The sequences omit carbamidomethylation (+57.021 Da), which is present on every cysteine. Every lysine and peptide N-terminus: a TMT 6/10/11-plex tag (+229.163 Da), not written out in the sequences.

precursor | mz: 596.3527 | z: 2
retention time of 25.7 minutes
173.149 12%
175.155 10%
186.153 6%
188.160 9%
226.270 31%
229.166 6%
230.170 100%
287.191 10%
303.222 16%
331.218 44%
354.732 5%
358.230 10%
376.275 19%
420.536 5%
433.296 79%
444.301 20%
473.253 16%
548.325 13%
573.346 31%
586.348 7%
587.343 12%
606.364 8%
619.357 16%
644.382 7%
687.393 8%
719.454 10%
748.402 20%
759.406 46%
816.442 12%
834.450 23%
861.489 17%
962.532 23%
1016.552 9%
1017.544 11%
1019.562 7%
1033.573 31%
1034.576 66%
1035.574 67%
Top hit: TIEAN(+0.98)GK
P(correct): 0.99
Other candidates: none found
Chemical formula: C46[13C]8H92N10[15N]2O17 | Bonds covered: 6 of 6 | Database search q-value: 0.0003 | Protein: Dihydropyrimidinase-related protein 3 (DPYSL3, Q14195) | Taxon: Homo sapiens | Order taken from the database: none
Fragment matches: 230.170 tag ion | 433.296 y2 | 759.406 b5 | 331.218 b1 | 573.346 b3 | 748.402 y5 | 444.301 b2 | 376.275 y1 | 861.489 y6 | 619.357 y4 | 303.222 a1 | 548.325 y3 | 587.343 precursor-H2O++ | 644.382 b4

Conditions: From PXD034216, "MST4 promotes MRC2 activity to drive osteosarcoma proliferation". Organism: Homo sapiens. Recorded for this sample: strain: SaOS-2; material: osteosarcoma cells; tmt mix: MST4 overexpression and empty vector control, three replicates each. The protease used was trypsin. These are HCD spectra acquired on Orbitrap Fusion.